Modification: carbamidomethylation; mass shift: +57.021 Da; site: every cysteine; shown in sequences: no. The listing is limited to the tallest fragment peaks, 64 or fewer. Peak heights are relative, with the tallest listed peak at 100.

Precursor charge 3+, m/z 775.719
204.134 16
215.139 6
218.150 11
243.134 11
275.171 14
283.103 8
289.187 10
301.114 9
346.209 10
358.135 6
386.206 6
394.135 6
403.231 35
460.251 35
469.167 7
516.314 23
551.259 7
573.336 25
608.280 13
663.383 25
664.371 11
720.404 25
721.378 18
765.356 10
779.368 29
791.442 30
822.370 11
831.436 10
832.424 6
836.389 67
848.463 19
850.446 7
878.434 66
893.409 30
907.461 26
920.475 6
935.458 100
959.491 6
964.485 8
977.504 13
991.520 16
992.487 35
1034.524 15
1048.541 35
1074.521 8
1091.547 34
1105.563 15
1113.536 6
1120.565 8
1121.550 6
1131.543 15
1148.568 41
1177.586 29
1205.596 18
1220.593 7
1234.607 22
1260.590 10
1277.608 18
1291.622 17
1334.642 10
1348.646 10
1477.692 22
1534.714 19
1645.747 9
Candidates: unassigned
Neutral mass: 2324.135 Da

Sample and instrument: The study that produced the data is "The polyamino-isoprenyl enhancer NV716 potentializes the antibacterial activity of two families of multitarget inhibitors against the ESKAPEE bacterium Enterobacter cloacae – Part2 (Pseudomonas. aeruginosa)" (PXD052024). The specimen is from Pseudomonas aeruginosa BWHPSA046. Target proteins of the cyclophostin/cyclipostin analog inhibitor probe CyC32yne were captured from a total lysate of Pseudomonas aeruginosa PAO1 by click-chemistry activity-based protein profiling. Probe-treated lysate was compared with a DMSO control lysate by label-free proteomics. Lysate (1 mg/mL) incubated with CyC32yne 200 µM or DMSO overnight; click reaction with desthiobiotin-PEG3-azide; acetone precipitation; streptavidin enrichment; in-gel trypsin digestion; nanoLC-MS/MS on Q Exactive Plus (HCD). Sample details: strain: PAO1; material: total cell lysate; extract: streptavidin enrichment of desthiobiotin-clicked proteins. Protease used: trypsin. Spectra were acquired on Q Exactive Plus. The software merged each recognised isotope cluster into one peak at charge 1.